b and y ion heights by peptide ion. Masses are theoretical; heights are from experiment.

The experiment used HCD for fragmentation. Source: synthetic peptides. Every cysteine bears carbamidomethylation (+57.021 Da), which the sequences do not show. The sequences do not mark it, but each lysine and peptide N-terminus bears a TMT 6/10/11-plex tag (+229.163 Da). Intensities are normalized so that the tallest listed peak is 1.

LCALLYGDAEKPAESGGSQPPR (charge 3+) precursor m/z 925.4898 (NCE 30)
175.1190 | 0.050 = y1
272.1717 | 0.020 = y2
343.2543 | 0.270 = b1
369.2245 | 0.230 = y3
497.2831 | 0.030 = y4
503.2849 | 0.170 = b2
574.3220 | 0.220 = b3
584.3151 | 0.020 = y5
641.3365 | 0.020 = y6
687.4061 | 0.370 = b4
698.3580 | 0.050 = y7
720.3939 | 0.320 = y12 2+
784.9152 | 0.060 = y13 2+
785.3900 | 0.270 = y8
800.4902 | 0.350 = b5
820.4337 | 1.000 = y14 2+
846.9734 | 0.650 = b11 2+
877.9471 | 0.040 = y15 2+
895.4998 | 0.080 = b12 2+
906.4579 | 0.160 = y16 2+
914.4326 | 0.070 = y9
931.0183 | 0.040 = b13 2+
963.5535 | 0.160 = b6
985.4697 | 0.060 = y10
987.9896 | 0.190 = y17 2+
995.5396 | 0.140 = b14 2+
1020.5750 | 0.060 = b7
1039.0557 | 0.040 = b15 2+
1044.5316 | 0.150 = y18 2+
1067.5664 | 0.020 = b16 2+
1082.5225 | 0.780 = y11
1096.0771 | 0.020 = b17 2+
1101.0736 | 0.100 = y19 2+
1135.6019 | 0.480 = b8
1136.5922 | 0.320 = y20 2+
1139.5931 | 0.070 = b18 2+
1203.6224 | 0.190 = b19 2+
1206.6390 | 0.050 = b9
1216.6075 | 0.230 = y21 2+
1300.6752 | 0.080 = b21 2+
1335.6816 | 0.140 = b10
1439.7804 | 0.040 = y12
1568.8230 | 0.020 = y13
1639.8601 | 0.040 = y14
1692.9395 | 0.040 = b11
1811.9086 | 0.040 = y16
1974.9718 | 0.030 = y17

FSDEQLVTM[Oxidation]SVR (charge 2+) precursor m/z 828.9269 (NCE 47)
175.1190 | 0.847 = y1
274.1874 | 0.353 = y2
361.2194 | 0.259 = y3
377.2386 | 0.400 = b1
464.2707 | 0.177 = b2
579.2976 | 1.000 = b3
708.3402 | 0.529 = b4
836.3987 | 0.765 = b5
949.4828 | 0.200 = b6
1048.5513 | 0.035 = b7

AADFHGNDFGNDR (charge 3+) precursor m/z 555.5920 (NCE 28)
175.1190 | 0.240 = y1
290.1459 | 0.050 = y2
301.2073 | 0.010 = b1
386.2030 | 0.350 = b5 2+
404.1888 | 0.010 = y3
414.7137 | 0.210 = b6 2+
461.2103 | 0.100 = y4
471.7352 | 0.110 = b7 2+
487.2714 | 1.000 = b3
516.2181 | 0.240 = y9 2+
529.2487 | 0.350 = b8 2+
589.7523 | 0.640 = y10 2+
602.7828 | 0.050 = b9 2+
608.2787 | 0.290 = y5
631.2936 | 0.030 = b10 2+
634.3398 | 0.450 = b4
688.3151 | 0.020 = b11 2+
723.3057 | 0.100 = y6
745.8286 | 0.110 = b12 2+
771.3987 | 0.020 = b5
837.3486 | 0.130 = y7
894.3701 | 0.520 = y8
1031.4290 | 0.010 = y9

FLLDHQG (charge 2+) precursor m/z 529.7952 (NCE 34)
204.0979 | 0.150 = y2
341.1568 | 0.090 = y3
377.2386 | 0.060 = b1
428.2499 | 0.320 = b5 2+
456.1837 | 0.020 = y4
490.3227 | 0.110 = b2
492.2792 | 0.350 = b6 2+
603.4067 | 0.120 = b3
718.4337 | 1.000 = b4
855.4926 | 0.220 = b5

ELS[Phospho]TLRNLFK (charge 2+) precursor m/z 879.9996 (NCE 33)
359.2128 | 0.660 = b1
376.2757 | 1.000 = y1
472.2969 | 0.420 = b2
510.3318 | 0.060 = y6 2+
523.3442 | 0.340 = y2
560.8557 | 0.380 = y7 2+
636.4282 | 0.210 = y3
700.8969 | 0.110 = y9 2+
750.4711 | 0.450 = y4
906.5723 | 0.190 = y5
1009.5281 | 0.090 = b6
1019.6563 | 0.140 = y6
1120.7040 | 0.290 = y7
1383.7235 | 0.080 = b9

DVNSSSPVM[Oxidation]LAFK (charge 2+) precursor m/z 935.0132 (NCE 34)
345.1971 | 1.000 = b1
376.2757 | 0.960 = y1
444.2656 | 0.560 = b2
523.3442 | 0.800 = y2
558.3085 | 0.470 = b3
594.3813 | 0.580 = y3
645.3405 | 0.330 = b4
707.4653 | 0.270 = y4
732.3726 | 0.390 = b5
819.4046 | 0.710 = b6
854.5007 | 0.090 = y5
916.4573 | 0.050 = b7
1015.5258 | 0.250 = b8
1050.6219 | 0.100 = y7
1162.5612 | 0.060 = b9